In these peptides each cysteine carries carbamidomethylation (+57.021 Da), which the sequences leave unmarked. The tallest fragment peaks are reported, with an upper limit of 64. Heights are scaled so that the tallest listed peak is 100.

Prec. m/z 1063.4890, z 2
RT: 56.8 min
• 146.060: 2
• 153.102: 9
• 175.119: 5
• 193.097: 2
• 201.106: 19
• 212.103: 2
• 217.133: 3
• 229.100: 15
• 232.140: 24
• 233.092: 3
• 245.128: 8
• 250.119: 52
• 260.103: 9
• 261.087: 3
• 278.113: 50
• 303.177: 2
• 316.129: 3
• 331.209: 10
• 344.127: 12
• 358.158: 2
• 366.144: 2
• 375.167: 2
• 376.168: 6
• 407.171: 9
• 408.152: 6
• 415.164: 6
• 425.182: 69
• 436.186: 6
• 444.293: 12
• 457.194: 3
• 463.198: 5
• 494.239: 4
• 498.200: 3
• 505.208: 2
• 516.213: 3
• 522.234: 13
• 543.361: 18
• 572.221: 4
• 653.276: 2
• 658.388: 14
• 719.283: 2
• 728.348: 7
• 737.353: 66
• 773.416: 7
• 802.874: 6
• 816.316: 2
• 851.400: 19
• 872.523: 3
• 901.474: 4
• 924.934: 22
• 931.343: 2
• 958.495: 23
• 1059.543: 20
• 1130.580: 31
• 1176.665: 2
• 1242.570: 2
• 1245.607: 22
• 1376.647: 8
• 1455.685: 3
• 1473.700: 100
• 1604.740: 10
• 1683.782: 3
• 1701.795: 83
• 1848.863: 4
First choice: NYFPMPMDATGQDDVLVGR [99%]
Mods: none; Elemental formula: C92H140N24O30S2; Calculated monoisotopic mass: 2124.9609 Da; Precursor mass error: +1.2 ppm; Intensity explained: 94%; Bond coverage: 17 of 18; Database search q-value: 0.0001; From protein: Aspartate-semialdehyde dehydrogenase (asd, Q55512); Position in protein: 279-297; Neutral mass: 2124.963 Da
What each peak is: 1473.700 -> y14, 1701.795 -> y16, 425.182 -> b3, 737.353 -> y14 2+, 250.119 -> a2, 278.113 -> b2, 1130.580 -> y11, 232.140 -> y2, 958.495 -> y9, 924.934 -> y17 2+, 1245.607 -> y12, 1059.543 -> y10, 851.400 -> y16 2+, 201.106 -> int(PM-CO), 543.361 -> y5, 229.100 -> int(PM), 658.388 -> y6, 522.234 -> b4, 344.127 -> int(PMD), 444.293 -> y4, 1604.740 -> y15, 331.209 -> y3, 407.171 -> b3-H2O, 260.103 -> b2-H2O, 245.128 -> int(FP), 1376.647 -> y13, 773.416 -> y7, 728.348 -> y14-H2O 2+, 802.874 -> y15 2+, 415.164 -> int(PMDA), 376.168 -> int(FPM), 408.152 -> b3-NH3, 175.119 -> y1, 572.221 -> int(PMPMD), 1848.863 -> y17, 901.474 -> y8, 494.239 -> a4, 261.087 -> b2-NH3, 1455.685 -> y14-H2O, 516.213 -> int(PMDAT), 217.133 -> int(FP-CO), 457.194 -> int(PMPM), 1683.782 -> y16-H2O, 653.276 -> b5, 505.208 -> b4-NH3

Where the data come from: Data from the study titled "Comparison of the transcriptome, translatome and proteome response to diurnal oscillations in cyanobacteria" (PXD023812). The sample was prepared from Synechocystis sp. PCC 6803 substr. GT-I. Sample details: strain: PCC 6803 substrain GT-I; material: cells; medium: BG-11; setting: turbidostat photobioreactor, artificial day-night light regime, 7% CO2. Digestion was done with trypsin. How were the spectra acquired? On Q Exactive HF, using HCD.